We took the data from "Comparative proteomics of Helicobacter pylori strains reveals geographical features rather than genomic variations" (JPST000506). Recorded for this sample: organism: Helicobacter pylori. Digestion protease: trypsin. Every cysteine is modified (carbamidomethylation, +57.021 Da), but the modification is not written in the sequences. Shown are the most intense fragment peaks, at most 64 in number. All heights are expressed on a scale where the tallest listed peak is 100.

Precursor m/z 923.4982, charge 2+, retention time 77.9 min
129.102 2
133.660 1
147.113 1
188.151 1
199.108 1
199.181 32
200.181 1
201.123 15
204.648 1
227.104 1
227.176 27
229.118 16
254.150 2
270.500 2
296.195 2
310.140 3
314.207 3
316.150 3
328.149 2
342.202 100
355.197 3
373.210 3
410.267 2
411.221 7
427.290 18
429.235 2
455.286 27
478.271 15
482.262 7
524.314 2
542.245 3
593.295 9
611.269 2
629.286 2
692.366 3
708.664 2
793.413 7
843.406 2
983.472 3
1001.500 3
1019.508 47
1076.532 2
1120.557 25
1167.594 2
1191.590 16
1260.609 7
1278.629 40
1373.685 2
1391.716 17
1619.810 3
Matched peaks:
m/z 129.102: y1-H2O
m/z 147.113: y1
m/z 199.108: internal TP
m/z 199.181: a2
m/z 201.123: internal IS
m/z 227.104: internal PE
m/z 227.176: b2
m/z 229.118: internal ID
m/z 310.140: internal TPE-H2O
m/z 314.207: a3
m/z 316.150: internal TVD
m/z 328.149: internal TPE
m/z 342.202: b3
m/z 373.210: internal ISAT
m/z 427.290: a4
m/z 429.235: internal DIIS
m/z 455.286: b4
m/z 478.271: y4
m/z 542.245: internal PETVD
m/z 593.295: y5
m/z 692.366: y6
m/z 793.413: y7
m/z 1001.500: y9-H2O
m/z 1019.508: y9
m/z 1120.557: y10
m/z 1191.590: y11
m/z 1260.609: y12-H2O
m/z 1278.629: y12
m/z 1373.685: y13-H2O
m/z 1391.716: y13
m/z 1619.810: y15
Top candidate: LIDIISATPETVDSLMK (confidence 99%)
Mods: none
Mass error: +0.7 ppm
Explained intensity: 91%
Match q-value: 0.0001
Protein: Small ribosomal subunit protein uS10 (rpsJ, P66328)
Protein positions: 71-87
Protein's organism: Helicobacter pylori
Neutral mass: 1844.982 Da